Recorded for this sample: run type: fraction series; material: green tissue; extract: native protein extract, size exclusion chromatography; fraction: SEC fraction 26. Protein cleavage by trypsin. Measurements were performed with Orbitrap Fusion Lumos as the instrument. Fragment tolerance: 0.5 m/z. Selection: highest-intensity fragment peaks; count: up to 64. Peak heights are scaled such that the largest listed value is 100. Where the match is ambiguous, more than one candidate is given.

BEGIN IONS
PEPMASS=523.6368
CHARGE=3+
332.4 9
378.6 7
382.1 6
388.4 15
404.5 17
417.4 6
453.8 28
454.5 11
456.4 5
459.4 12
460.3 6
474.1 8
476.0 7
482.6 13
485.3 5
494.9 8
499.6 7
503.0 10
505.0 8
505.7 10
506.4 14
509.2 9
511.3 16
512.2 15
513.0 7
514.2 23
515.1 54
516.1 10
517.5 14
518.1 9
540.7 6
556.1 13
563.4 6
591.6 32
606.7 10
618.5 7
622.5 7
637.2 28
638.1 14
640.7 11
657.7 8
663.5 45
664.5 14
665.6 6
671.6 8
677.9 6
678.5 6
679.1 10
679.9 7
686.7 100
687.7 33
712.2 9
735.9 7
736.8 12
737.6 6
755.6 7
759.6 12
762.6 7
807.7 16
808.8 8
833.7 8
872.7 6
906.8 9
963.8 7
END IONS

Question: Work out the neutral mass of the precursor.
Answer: From (m/z − 1.00728) × 3 we get 1567.889 Da.

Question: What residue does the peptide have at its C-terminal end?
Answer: Arginine, i.e. R.

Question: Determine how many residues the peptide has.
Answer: 15 residues in total.

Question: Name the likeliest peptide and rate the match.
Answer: VPVVVQNAVGFAVNR
Chance of being right: 0.99
Runners-up: none in contention

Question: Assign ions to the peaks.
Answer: 332.4 y6^2+; 382.1 y7^2+; 388.4 y3; 404.5 b8^2+; 417.4 y8^2+; 459.4 y4; 482.6 b10^2+; 556.1 b11^2+; 591.6 b12^2+; 606.7 y5; 622.5 b6; 663.5 y6; 664.5 y6 M+1; 686.7 y13^2+; 735.9 y14^2+; 762.6 y7; 807.7 b8; 808.8 b8 M+1; 833.7 y8; 906.8 b9; 963.8 b10

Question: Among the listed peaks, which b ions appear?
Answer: b6, b8, b9, b10, b11 and b12.

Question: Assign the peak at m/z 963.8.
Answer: mz=963.8; ion=b10; description=the first 10 residues (VPVVVQNAVG), charge 1+

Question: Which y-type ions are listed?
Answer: y3, y4, y5, y6, y7, y8, y13 and y14.

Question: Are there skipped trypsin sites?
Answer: None.